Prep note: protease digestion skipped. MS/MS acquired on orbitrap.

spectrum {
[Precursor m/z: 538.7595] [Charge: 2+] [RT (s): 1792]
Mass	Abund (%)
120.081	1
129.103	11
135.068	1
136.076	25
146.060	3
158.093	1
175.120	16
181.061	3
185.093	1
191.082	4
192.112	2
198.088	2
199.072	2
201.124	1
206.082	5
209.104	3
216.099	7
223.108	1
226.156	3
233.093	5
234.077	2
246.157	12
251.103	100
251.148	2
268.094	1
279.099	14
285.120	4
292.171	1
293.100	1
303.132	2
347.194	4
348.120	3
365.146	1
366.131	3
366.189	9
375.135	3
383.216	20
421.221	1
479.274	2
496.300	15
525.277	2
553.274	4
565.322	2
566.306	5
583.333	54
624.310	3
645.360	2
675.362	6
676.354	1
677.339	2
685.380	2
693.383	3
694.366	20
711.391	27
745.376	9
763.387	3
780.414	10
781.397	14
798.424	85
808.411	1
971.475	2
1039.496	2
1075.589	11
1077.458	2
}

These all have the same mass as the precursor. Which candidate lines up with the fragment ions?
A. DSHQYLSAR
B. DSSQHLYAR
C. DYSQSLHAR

C - DYSQSLHAR. How many b and y ions does each candidate match? 2 for A, 2 for B and 10 for C.

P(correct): 0.99
Peak identities: 251.103: a2; 798.424: y7; 583.333: y5; 711.391: y6; 136.076: imm Y; 694.366: y6-NH3; 383.216: y3; 175.120: y1; 496.300: y4; 781.397: y7-NH3; 279.099: b2; 246.157: y2; 780.414: y7-H2O; 366.189: y3-NH3; 216.099: SQ internal; 566.306: y5-NH3; 347.194: y6-H2O++; 285.120: SQS-H2O internal; 209.104: HA internal; 693.383: y6-H2O; 348.120: b3-H2O; 366.131: b3; 303.132: SQS internal; 198.088: SQ-H2O internal; 565.322: y5-H2O; 479.274: y4-NH3; 201.124: SL internal; 158.093: y1-NH3; 292.171: y5++